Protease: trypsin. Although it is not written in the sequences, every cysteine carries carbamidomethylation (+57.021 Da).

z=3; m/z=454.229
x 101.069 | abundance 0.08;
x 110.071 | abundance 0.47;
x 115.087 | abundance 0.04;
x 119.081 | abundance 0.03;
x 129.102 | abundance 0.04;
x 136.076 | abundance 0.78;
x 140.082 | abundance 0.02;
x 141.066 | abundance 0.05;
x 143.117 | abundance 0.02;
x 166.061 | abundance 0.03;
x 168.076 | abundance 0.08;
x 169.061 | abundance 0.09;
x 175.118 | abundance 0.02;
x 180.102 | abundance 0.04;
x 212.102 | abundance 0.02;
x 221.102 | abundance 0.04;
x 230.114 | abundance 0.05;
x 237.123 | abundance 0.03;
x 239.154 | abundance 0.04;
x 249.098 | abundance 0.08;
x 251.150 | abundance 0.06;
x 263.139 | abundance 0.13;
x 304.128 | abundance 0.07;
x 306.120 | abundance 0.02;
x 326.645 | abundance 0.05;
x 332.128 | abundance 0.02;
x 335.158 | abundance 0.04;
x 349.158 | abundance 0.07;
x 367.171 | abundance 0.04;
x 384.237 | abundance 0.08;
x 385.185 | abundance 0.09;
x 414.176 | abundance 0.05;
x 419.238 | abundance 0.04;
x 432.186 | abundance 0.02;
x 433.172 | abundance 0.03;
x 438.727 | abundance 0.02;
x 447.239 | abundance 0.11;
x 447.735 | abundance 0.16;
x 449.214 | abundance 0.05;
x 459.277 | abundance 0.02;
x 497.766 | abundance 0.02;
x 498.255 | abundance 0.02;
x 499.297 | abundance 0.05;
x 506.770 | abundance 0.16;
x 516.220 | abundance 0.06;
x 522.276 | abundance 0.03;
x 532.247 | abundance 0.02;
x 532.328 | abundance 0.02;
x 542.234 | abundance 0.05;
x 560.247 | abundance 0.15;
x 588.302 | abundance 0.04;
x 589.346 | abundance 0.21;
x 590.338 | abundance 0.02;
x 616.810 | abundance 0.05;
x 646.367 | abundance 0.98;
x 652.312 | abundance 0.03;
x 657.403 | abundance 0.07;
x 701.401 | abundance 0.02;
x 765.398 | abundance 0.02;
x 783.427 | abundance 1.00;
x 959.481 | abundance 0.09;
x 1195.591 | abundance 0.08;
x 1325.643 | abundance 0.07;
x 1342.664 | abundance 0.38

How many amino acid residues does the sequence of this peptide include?
12 residues in total.

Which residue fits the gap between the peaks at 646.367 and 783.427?
The gap comes to 137.060. The residue that fits is histidine (H), residue mass 137.059.

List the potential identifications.
QGYTQHGGLRPF - 0.99

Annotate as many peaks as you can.
a1 at 101.069; immonium H at 110.071; immonium Y at 136.076; b2-H2O at 168.076; b2-NH3 at 169.061; internal TQ-H2O at 212.102; internal TQ at 230.114; y2 at 263.139; b3-NH3 at 332.128; b6-H2O^2 at 349.158; internal TQH at 367.171; internal GGLR at 384.237; y3 at 419.238; b4-H2O at 432.186; b4-NH3 at 433.172; y8-NH3^2 at 447.735; y9-H2O^2 at 497.766; y9-NH3^2 at 498.255; y9^2 at 506.770; y4 at 532.328; b5-H2O at 560.247; y10^2 at 588.302; y5 at 589.346; y11^2 at 616.810; y6 at 646.367; y7 at 783.427; b11 at 1195.591

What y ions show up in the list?
y2, y3, y4, y5, y6, y7, y9, y10 and y11.

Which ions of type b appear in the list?
b11.

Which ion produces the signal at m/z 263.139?
m/z 263.139: y2, the last 2 residues (PF), charge 1+.

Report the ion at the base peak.
Peak m/z 783.427 -> y7: the last 7 residues (HGGLRPF), charge 1+.